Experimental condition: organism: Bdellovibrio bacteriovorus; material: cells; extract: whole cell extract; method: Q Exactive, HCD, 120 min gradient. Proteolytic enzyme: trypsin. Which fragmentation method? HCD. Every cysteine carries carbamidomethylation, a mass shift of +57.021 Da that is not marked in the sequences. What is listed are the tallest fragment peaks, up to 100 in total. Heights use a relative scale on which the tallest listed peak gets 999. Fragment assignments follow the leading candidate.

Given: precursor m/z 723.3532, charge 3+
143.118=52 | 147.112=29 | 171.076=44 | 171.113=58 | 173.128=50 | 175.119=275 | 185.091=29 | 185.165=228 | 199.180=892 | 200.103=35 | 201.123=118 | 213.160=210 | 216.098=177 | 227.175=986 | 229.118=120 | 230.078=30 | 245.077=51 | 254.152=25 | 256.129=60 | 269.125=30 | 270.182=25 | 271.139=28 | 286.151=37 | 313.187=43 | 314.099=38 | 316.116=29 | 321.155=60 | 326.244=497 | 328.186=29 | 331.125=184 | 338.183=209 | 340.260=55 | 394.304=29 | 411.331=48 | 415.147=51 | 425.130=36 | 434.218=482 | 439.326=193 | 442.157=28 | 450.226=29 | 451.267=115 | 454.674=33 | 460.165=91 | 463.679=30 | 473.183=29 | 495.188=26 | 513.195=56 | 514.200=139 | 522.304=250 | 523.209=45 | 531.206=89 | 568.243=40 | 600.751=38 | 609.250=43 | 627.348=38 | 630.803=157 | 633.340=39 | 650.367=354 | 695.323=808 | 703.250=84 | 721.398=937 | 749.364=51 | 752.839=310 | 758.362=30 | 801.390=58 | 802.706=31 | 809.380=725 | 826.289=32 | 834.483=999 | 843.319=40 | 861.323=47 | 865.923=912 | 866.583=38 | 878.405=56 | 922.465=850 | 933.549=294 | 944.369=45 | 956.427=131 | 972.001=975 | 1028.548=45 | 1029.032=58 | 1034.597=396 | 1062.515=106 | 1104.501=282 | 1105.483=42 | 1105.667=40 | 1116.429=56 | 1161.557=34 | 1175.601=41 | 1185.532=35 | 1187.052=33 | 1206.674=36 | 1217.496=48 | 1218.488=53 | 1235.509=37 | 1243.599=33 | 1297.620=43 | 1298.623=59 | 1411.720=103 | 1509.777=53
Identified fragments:
175.12 → y1
338.18 → y2
451.27 → y3
522.30 → y4
650.37 → y5
721.40 → y6
834.48 → y7
933.55 → y8
1034.60 → y9
1206.67 → y11
216.10 → b2
331.13 → b3
460.17 → b4
531.21 → b5
703.25 → b7
861.32 → b9
1235.51 → b13
321.16 → y2-NH3
633.34 → y5-NH3
314.10 → b3-NH3
442.16 → b4-H2O
513.20 → b5-H2O
843.32 → b9-H2O
944.37 → b10-H2O
1116.43 → b12-H2O
1217.50 → b13-H2O
1218.49 → b13-NH3
230.08 → int. GDG
271.14 → int. AQA
313.19 → int. LAQ
316.12 → int. DEA
Top hit: TNDEAGDGTTTATVLAQAIYR - secure
Modified residues: none | Elemental formula: C90H146N26O36 | Monoisotopic mass: 2167.0393 Da | Error: -0.7 ppm | Explained intensity: 32% | Cleavages seen: 16 of 20 | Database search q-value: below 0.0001 | From protein: Chaperonin GroEL (groEL, Q6MRI1) | Measured neutral mass: 2167.038 Da
Another precursor seems to contribute: LIVLLIDERPEEVTDMQR, charge 3, m/z 723.73; its peaks: b2 227.18, b3 326.24, y3 434.22, b4 439.33, y6 749.36, y7 878.41, y9 1104.50